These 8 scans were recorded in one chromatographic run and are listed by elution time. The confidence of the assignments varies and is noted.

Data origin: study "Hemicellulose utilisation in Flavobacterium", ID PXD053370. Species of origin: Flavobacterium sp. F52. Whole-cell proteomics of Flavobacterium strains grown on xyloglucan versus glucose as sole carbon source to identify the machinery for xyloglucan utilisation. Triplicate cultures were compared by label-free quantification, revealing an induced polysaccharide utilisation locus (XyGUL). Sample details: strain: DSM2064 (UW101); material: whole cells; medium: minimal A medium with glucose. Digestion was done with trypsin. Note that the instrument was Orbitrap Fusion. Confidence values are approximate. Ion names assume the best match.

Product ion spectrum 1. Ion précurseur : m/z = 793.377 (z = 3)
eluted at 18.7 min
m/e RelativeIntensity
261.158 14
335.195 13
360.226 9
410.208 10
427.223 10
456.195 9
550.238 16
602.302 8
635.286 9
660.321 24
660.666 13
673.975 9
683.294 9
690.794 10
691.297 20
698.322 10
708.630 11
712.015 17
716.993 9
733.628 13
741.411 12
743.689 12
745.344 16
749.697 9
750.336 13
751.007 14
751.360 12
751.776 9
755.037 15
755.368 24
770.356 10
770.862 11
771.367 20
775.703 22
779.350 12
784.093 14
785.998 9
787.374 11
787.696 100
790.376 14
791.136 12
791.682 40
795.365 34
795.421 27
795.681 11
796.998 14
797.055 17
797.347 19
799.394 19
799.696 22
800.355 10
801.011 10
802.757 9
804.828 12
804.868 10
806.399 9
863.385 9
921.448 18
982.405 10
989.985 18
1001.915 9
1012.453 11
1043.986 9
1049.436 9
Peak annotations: y_2+ +NK at 261.158; y_3+ +V at 360.226; y_19+++ at 755.037; b_12++ at 690.794; b_13-H2O++ at 750.336; parent-H2O+++ at 787.374; parent-NH3+++ at 787.696; y_19+++ isotope at 755.368
Peptide call: DEGVHC[Carbamidomethyl]DFAVHLHNHHLVNK
Match confidence: weak, 60%
Alternative assignments: none
Precursor neutral mass: 2377.109 Da

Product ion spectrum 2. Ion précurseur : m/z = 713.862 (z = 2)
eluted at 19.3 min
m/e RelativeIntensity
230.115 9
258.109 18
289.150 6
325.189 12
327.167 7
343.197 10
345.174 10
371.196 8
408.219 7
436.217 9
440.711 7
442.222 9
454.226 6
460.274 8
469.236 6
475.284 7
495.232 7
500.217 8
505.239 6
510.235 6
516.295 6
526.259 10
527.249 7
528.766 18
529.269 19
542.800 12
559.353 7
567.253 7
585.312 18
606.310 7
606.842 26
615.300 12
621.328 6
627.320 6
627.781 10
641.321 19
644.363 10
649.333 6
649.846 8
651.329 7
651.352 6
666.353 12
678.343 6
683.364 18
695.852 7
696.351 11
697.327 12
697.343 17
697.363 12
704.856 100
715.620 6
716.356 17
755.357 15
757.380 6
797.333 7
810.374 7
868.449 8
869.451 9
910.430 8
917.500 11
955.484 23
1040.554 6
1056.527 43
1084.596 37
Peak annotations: y_5+ at 641.321; y_6+ +N at 755.357; y_7+ +L at 868.449; y_8+ +S at 955.484; y_9+ +T at 1056.527; y_9++ at 528.766; y_10++ +I at 585.312; y_12++ +GA at 649.333; b_3+ +EGA at 258.109; b_4+ +I at 371.196; y_8-H2O++ at 469.236; b_5-H2O+ at 454.226; a_3+ at 230.115; a_4+ at 343.197; parent-H2O++ at 704.856; y_9++ isotope at 529.269
Peptide call: EGAITSLNHDEIK
Match confidence: very strong, 99%
Alternative assignments: none
Calculated monoisotopic mass: 1425.7100 Da; Explained intensity: 41%; Precursor neutral mass: 1425.709 Da

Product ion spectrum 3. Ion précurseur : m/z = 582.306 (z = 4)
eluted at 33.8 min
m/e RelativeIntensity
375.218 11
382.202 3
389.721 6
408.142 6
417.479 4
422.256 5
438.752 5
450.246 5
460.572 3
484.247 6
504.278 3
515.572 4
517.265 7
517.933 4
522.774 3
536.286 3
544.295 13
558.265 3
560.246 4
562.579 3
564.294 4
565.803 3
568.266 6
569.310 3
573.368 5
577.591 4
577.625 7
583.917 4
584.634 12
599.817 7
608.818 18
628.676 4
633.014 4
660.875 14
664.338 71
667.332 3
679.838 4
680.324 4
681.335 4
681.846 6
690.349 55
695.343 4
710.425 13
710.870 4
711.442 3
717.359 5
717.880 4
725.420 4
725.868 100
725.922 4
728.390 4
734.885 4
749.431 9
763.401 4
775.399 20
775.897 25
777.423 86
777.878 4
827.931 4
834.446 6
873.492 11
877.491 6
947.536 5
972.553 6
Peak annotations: y_5+ at 573.368; y_6+ +H at 710.425; y_7+ +Y at 873.492; y_8+ +V at 972.553; y_9++ +D at 544.295; y_10++ +E at 608.818; y_11++ +Y at 690.349; y_11+++ at 460.572; y_12++ +A at 725.868; y_12+++ at 484.247; y_13++ +V at 775.399; y_13+++ at 517.265; b_4+ at 450.246; b_6+ +VD at 664.338; b_7+ +I at 777.423; b_8++ +V at 438.752; b_9+ +A at 947.536; y_10-H2O++ at 599.817; y_11-H2O++ at 681.335; y_11-NH3++ at 681.846; y_12-NH3++ at 717.359; a_7+ at 749.431; int. YED at 408.142; y_13++ isotope at 775.897
Peptide call: AQHLVDIVAYEDVYHNAIKK
Match confidence: very strong, 99%
Alternative assignments: none
Calculated monoisotopic mass: 2325.2117 Da; Explained intensity: 73%; Precursor neutral mass: 2325.195 Da

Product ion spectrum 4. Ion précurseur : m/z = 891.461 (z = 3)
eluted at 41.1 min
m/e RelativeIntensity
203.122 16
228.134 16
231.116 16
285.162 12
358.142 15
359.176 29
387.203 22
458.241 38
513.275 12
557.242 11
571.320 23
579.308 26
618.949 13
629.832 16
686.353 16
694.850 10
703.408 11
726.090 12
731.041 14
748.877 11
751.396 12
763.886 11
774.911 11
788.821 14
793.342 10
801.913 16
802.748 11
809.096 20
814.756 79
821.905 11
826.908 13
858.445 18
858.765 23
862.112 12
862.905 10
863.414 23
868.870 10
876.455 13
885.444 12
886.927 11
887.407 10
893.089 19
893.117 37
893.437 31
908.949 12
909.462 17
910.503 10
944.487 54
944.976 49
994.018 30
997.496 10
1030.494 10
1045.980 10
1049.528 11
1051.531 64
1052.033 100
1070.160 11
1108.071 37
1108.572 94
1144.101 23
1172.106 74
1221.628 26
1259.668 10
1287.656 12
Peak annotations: y_6+ at 703.408; y_10++ at 579.308; y_11++ +T at 629.832; y_15++ at 858.445; y_17++ +AT at 944.487; y_18++ +V at 994.018; y_19++ +D at 1051.531; y_20++ +I at 1108.071; y_22++ +GA at 1172.106; y_23++ +V at 1221.628; y_23+++ at 814.756; b_2+ +VM at 231.116; b_4+ +VG at 387.203; b_5+ +A at 458.241; b_6+ +I at 571.320; b_7+ +D at 686.353; a_2+ at 203.122; int. VGA at 228.134; int. MVGA at 359.176; y_19++ isotope at 1052.033; y_20++ isotope at 1108.572
Peptide call: VMVGAIDVATNTIETPEEVADTLRK
Match confidence: strong, 90%
Alternative assignments: none
Calculated monoisotopic mass: 2671.3738 Da; Explained intensity: 56%; Precursor neutral mass: 2671.361 Da

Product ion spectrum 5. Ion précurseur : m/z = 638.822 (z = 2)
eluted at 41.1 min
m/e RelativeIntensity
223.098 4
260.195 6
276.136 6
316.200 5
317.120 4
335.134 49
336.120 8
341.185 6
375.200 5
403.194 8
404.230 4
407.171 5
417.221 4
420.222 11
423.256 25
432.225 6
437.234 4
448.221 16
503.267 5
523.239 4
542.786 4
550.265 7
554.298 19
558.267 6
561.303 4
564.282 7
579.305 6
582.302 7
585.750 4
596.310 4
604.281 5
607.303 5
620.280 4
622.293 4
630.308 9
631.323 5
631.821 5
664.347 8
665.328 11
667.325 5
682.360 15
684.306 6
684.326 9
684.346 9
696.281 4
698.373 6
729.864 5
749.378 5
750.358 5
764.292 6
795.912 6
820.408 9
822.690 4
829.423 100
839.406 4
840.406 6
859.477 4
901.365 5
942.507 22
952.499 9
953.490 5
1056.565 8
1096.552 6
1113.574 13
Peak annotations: y_2+ +LK at 260.195; y_3+ +Y at 423.256; y_4+ +M at 554.298; y_5+ +Q at 682.360; y_6+ +F at 829.423; y_7+ +L at 942.507; y_8+ +N at 1056.565; y_9+ +G at 1113.574; b_3+ +YGN at 335.134; b_4+ +L at 448.221; y_5-NH3+ at 665.328; y_9-NH3+ at 1096.552; b_3-H2O+ at 317.120; a_4+ at 420.222; parent-NH3++ at 630.308; int. FQ at 276.136; int. NLF at 375.200; int. FQM at 407.171; int. GNLF at 432.225
Peptide call: YGNLFQMYLK
Match confidence: very strong, 99%
Alternative assignments: none
Calculated monoisotopic mass: 1275.6322 Da; Explained intensity: 57%; Precursor neutral mass: 1275.629 Da

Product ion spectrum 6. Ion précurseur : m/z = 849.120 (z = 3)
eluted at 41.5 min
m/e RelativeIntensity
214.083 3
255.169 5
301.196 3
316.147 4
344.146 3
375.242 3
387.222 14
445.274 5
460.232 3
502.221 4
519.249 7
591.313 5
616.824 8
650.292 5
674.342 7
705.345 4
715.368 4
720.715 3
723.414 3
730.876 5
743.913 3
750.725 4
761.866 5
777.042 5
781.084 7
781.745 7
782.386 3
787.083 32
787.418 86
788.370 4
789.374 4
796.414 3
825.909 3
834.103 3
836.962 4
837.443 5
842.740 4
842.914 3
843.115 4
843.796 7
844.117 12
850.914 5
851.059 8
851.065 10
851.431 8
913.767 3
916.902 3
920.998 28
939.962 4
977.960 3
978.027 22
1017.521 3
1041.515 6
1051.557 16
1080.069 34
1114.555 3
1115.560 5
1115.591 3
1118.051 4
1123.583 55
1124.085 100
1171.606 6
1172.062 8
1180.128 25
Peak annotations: y_4+ at 445.274; y_6+ +ND at 674.342; y_7+ +I at 787.418; y_9+ +TE at 1017.521; y_11++ +SK at 616.824; y_13++ +LD at 730.876; y_15++ +VL at 836.962; y_17++ +PA at 920.998; y_18++ +N at 978.027; y_19++ +F at 1051.557; y_20++ +G at 1080.069; y_21++ +S at 1123.583; y_22++ +I at 1180.128; y_22+++ at 787.083; b_4+ at 387.222; b_6+ +GF at 591.313; b_7+ +N at 705.345; y_22-NH3++ at 1171.606; parent-H2O+++ at 843.115; int. LDS at 316.147; y_21++ isotope at 1124.085
Peptide call: SVISGFNPAVLLDSKTEINDANLK
Match confidence: very strong, 99%
Alternative assignments: none
Calculated monoisotopic mass: 2544.3435 Da; Explained intensity: 69%; Precursor neutral mass: 2544.338 Da

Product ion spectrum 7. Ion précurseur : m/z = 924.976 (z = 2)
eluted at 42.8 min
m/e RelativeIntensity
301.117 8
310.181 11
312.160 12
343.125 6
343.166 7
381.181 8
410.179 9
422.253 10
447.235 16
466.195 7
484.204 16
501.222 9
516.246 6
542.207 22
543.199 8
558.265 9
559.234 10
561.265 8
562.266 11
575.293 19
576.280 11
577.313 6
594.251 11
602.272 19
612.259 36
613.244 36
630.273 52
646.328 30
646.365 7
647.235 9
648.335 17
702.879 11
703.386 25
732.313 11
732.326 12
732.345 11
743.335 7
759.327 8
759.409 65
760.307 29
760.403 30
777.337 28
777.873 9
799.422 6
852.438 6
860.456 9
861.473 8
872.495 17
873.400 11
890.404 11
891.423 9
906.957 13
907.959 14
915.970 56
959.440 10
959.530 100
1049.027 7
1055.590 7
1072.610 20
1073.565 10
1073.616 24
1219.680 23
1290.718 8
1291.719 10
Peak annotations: y_3+ +HYK at 447.235; y_4+ +Q at 575.293; y_5+ +A at 646.328; y_6+ +I at 759.409; y_7+ +I at 872.495; y_8+ +S at 959.530; y_9+ +I at 1072.610; y_10+ +F at 1219.680; y_11+ +A at 1290.718; y_12++ +N at 702.879; y_13++ +D at 760.403; y_15++ +SL at 860.456; b_5+ at 559.234; b_6+ +A at 630.273; b_7+ +F at 777.337; y_4-NH3+ at 558.265; y_9-NH3+ at 1055.590; b_3-H2O+ at 312.160; b_5-NH3+ at 542.207; b_6-H2O+ at 612.259; b_6-NH3+ at 613.244; b_7-H2O+ at 759.327; b_7-NH3+ at 760.307; b_8-NH3+ at 873.400; b_9-H2O+ at 959.440; a_6+ at 602.272; parent-H2O++ at 915.970; y_9+ isotope at 1073.616; y_11+ isotope at 1291.719
Peptide call: ESLDNAFISIIAQHYK
Match confidence: very strong, 99%
Alternative assignments: none
Calculated monoisotopic mass: 1847.9418 Da; Explained intensity: 68%; Precursor neutral mass: 1847.937 Da

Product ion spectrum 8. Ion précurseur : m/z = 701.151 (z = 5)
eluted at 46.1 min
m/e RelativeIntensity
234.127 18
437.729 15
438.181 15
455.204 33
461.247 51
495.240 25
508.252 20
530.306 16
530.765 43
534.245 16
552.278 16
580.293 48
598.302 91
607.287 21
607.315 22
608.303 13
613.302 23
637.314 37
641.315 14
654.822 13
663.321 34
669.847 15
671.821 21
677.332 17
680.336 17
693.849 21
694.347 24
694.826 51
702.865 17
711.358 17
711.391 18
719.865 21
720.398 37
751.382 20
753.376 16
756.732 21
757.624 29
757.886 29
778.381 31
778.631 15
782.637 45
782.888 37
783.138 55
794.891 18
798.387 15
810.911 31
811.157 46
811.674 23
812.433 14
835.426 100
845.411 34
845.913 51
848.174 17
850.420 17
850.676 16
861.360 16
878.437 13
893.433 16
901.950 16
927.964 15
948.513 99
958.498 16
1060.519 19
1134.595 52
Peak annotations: y_5+ at 461.247; y_6+ +H at 598.302; y_7+ +L at 711.391; y_8++ +Y at 437.729; y_9++ +D at 495.240; y_10+ +A at 1060.519; y_10++ at 530.765; y_11++ +V at 580.293; y_12++ +N at 637.314; y_13++ +D at 694.826; y_14++ +I at 751.382; y_15++ +S at 794.891; y_16++ +T at 845.411; y_17++ +I at 901.950; y_18++ +L at 958.498; b_14++ at 850.420; y_17-NH3++ at 893.433; a_2+ at 234.127; y_16++ isotope at 845.913
Peptide call: NFITPFDREDIHTLITSIDNVADYLHGAASR
Match confidence: strong, 90%
Alternative assignments: none
Calculated monoisotopic mass: 3500.7324 Da; Explained intensity: 33%; Precursor neutral mass: 3500.719 Da